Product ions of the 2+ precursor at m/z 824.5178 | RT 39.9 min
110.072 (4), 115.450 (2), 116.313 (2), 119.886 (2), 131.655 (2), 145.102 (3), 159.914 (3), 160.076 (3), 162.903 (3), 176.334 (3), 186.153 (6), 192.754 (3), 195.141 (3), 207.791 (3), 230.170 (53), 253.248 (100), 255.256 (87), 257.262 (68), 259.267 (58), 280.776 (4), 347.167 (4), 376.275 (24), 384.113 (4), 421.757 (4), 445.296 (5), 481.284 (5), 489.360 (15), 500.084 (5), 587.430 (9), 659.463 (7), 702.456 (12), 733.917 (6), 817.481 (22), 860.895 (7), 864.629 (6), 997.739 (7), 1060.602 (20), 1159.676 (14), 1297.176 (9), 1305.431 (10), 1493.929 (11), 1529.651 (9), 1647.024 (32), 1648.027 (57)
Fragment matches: 376.28 = y_1 +K[+229.1629], 489.36 = y_2 +L, 659.46 = y_4 +AV, 587.43 = b_1 +[+229.1629]-K[+229.1629], 702.46 = b_2 +D, 817.48 = b_3 +D, 1060.60 = b_6 +TAA, 1159.68 = b_7 +V, 1648.03 = p, 230.17 = cleaved tag
ID: [+229.1629]-K[+229.1629]DDTAAVLK[+229.1629], very high
Error: +2.1 ppm; Intensity explained: 32%; Observed mass: 1647.021 Da; Order not shown by the fragments: T4-A5

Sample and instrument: The biological source of the sample is Lathyrus oleraceus subsp. oleraceus. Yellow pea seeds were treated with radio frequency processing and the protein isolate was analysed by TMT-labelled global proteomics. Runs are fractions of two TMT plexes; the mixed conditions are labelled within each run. Sample conditions: material: seed protein isolate. Digested with trypsin. Tandem mass spectra were obtained on Q Exactive.